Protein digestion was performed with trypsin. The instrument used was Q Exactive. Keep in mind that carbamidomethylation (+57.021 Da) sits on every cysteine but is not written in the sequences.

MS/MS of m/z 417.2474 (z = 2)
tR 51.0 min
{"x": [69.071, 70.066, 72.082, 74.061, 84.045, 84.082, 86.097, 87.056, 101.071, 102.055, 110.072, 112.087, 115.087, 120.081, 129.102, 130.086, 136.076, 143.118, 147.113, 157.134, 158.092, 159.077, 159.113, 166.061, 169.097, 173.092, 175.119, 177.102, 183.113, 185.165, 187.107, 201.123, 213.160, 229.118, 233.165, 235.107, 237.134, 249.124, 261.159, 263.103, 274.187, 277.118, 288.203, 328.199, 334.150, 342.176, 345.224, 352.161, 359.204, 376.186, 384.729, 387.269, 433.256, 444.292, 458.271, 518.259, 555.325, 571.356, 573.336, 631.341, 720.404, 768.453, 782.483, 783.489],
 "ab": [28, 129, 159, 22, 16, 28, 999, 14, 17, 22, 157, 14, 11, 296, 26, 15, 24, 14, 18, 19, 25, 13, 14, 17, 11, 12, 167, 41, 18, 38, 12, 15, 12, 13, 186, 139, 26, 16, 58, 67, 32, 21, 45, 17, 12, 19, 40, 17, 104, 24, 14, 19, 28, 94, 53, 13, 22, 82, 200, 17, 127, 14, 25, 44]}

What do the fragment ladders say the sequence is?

Given a precursor m/z of 417.2474 and a charge of 2+, the neutral mass equals 832.480 Da.

y ions read from the C-terminal end; the starting point is water plus a proton (19.018):
y1 175.119: +156.101 = R
y2 288.203: +113.084 = L/I
y3 345.224: +57.021 = G
y4 444.292: +99.068 = V
y5 573.336: +129.044 = E
y6 720.404: +147.068 = F
MH+ minus the last y ion: 113.08 = L/I

It matches IFEVGLR, which is 832.481 Da by calculation. The masses do not tell L from I, so that choice is not read from the ladders.

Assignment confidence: very strong
Matched peaks:
72.082	imm. V
84.045	imm. E-H2O
86.097	imm. L/I
102.055	imm. E
112.087	imm. R-NH3
120.081	imm. F
158.092	y1-NH3
175.119	y1
201.123	int EV-CO
229.118	int EV
233.165	a2
249.124	int FE-CO
261.159	b2
277.118	int FE
288.203	y2
328.199	y3-NH3
345.224	y3
376.186	int FEV
444.292	y4
555.325	y5-H2O
573.336	y5
720.404	y6